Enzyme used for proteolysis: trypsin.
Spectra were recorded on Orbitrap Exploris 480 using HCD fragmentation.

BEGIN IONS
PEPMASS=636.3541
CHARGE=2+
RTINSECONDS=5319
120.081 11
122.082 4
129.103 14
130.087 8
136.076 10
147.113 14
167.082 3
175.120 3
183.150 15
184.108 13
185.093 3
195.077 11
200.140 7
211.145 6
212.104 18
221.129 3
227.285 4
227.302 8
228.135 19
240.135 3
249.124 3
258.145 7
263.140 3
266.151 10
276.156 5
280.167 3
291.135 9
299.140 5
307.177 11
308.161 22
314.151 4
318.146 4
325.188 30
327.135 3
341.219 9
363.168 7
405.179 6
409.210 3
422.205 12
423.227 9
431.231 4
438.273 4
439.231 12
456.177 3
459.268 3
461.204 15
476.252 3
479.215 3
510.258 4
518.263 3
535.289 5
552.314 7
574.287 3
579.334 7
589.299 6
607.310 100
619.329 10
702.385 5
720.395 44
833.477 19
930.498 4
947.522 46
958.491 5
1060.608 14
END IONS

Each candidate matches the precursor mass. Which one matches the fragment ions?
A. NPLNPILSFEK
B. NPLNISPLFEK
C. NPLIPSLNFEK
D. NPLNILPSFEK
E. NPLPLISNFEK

Choice D (NPLNILPSFEK). Series b and y, matched ions: 11 for A, 12 for B, 9 for C, 14 for D and 8 for E.

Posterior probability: 99%
Explained peaks: y5 = 607.310; y8 = 947.522; y6 = 720.395; b3 = 325.188; b3-17 = 308.161; y7 = 833.477; internal LN = 228.135; b2 = 212.104; internal PSFE = 461.204; internal PL-28 = 183.150; y1-18 = 129.103; y1 = 147.113; y9 = 1060.608; a2 = 184.108; b4-17 = 422.205; b4 = 439.231; b3-18 = 307.177; Imm-F = 120.081; b2-17 = 195.077; y3 = 423.227; internal LNI = 341.219; y1-17 = 130.087; internal LN-28 = 200.140; y10(2+) = 579.334; y2-18 = 258.145; b5 = 552.314; internal PL = 211.145; y5-18 = 589.299; y6-18 = 702.385; b5-17 = 535.289; y2 = 276.156; y8-17 = 930.498; internal PLNI = 438.273; y4 = 510.258; internal PS-18 = 167.082; internal PS = 185.093